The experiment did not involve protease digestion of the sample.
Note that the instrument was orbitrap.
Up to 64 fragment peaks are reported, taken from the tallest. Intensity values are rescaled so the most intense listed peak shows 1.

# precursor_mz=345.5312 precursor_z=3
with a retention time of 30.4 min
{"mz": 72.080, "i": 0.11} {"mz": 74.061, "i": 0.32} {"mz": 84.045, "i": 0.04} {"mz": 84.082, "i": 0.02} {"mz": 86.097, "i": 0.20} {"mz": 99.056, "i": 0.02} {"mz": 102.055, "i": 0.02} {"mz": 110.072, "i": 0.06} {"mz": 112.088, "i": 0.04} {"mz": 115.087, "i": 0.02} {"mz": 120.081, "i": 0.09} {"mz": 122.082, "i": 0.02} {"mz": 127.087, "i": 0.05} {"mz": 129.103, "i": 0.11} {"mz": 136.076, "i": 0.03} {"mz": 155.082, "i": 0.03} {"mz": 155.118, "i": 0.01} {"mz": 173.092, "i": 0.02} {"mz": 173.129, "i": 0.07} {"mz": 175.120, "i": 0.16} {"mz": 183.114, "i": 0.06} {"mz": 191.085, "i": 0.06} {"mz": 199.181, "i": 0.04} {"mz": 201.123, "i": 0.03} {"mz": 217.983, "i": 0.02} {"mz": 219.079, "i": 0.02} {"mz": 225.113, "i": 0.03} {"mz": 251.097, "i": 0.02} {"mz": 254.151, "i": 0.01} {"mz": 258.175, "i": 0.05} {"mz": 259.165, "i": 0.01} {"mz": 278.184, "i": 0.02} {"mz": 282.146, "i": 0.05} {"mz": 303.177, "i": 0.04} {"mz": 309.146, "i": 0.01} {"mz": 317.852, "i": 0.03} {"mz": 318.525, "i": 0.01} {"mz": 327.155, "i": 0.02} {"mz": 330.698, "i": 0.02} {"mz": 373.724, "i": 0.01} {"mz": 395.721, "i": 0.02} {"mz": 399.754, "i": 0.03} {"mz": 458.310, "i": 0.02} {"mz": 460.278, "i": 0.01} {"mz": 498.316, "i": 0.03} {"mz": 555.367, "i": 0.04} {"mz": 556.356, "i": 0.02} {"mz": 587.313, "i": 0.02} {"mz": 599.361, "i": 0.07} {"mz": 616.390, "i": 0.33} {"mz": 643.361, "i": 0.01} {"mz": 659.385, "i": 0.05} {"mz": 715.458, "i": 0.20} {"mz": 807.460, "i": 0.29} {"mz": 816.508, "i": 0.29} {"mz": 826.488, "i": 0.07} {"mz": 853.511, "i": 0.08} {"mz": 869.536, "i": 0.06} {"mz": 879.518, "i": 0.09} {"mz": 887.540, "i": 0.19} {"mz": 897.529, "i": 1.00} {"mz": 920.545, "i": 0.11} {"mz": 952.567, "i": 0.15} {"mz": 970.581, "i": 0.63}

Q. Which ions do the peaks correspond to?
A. 72.08 is Imm-V | 74.06 is Imm-T | 86.10 is Imm-L/I | 112.09 is Imm-R-NH3 | 155.08 is b2-CH4SO | 175.12 is y1 | 191.09 is a2 | 219.08 is b2 | 258.18 is y4 2+ | 399.75 is y7-H2O 2+ | 498.32 is y4-NH3 | 599.36 is y5-NH3 | 616.39 is y5 | 715.46 is y6 | 816.51 is y7 | 869.54 is y8-H2O | 887.54 is y8

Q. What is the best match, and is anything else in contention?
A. M(+15.99)ATVTALRR, probability 99%

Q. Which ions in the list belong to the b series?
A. b2.